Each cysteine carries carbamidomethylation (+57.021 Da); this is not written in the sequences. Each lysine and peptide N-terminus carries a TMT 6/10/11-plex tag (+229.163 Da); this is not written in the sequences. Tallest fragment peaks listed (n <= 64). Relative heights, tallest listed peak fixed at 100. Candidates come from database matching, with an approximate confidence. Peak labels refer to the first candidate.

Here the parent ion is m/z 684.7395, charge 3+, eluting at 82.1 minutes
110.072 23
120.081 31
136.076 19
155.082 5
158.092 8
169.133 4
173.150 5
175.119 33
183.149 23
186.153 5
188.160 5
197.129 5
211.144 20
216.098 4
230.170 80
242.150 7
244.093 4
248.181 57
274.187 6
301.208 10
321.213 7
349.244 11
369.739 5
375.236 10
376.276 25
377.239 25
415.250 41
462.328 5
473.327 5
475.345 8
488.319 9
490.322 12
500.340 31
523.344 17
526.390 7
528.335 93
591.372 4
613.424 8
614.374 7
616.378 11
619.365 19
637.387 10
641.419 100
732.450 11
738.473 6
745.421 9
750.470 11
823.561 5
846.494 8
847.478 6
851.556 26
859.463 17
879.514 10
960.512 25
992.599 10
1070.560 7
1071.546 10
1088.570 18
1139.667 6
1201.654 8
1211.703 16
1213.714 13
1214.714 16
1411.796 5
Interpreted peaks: {"y(1) +R": 175.119, "y(2) +V": 274.187, "y(3) +T": 375.236, "y(4) +L": 488.319, "y(5) +Q": 616.378, "y(6) +E": 745.421, "y(7) +N": 859.463, "y(8) +T": 960.512, "y(9) +Q": 1088.570, "y(10) +L": 1201.654, "y(12) +PL": 1411.796, "b(1) +A": 301.208, "b(2) +N": 415.250, "b(3) +L": 528.335, "b(4) +L": 641.419, "b(5) +P": 738.473, "b(6) +L": 851.556, "y(1)-NH3": 158.092, "y(9)-H2O": 1070.560, "y(9)-NH3": 1071.546, "a(3)": 500.340, "a(4)": 613.424, "a(6)": 823.561, "internal LP-CO": 183.149, "internal LP": 211.144, "internal TN": 216.098, "internal LQ": 242.150, "internal NE": 244.093, "intact tag": 230.170}
Assignment: ANLLPLLQTNEQLTVR
Confidence: very strong
Calculated monoisotopic mass: 2051.1942 Da
Cleavages seen: 15 of 15
From protein: Cobalt-precorrin-5B C(1)-methyltransferase (cbiD, Q31RU7)
Position in protein: 122-137
Protein's organism: Synechococcus elongatus
Residues the ladder does not order: none
Further peaks fit a co-eluting peptide: FIELNFK/2 at m/z 684.92, with y(1) 376.276, b(2) 490.322, y(2) 523.344, b(3) 619.365, y(3) 637.387, b(4) 732.450, y(4) 750.470, b(5) 846.494, y(5) 879.514, y(6) 992.599

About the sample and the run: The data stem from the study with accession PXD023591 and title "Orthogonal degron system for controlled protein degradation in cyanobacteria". This sample is of Synechococcus elongatus PCC 7942 = FACHB-805 origin. Conditions of this sample: strain: PCC 7942; method: TMT labelling, nanoLC-MS/MS Q Exactive HF-X, HCD DDA; mixed conditions: uninduced, 2 h induced, 4 h induced degron system (3 replicates each). Enzymatic digestion was performed using trypsin.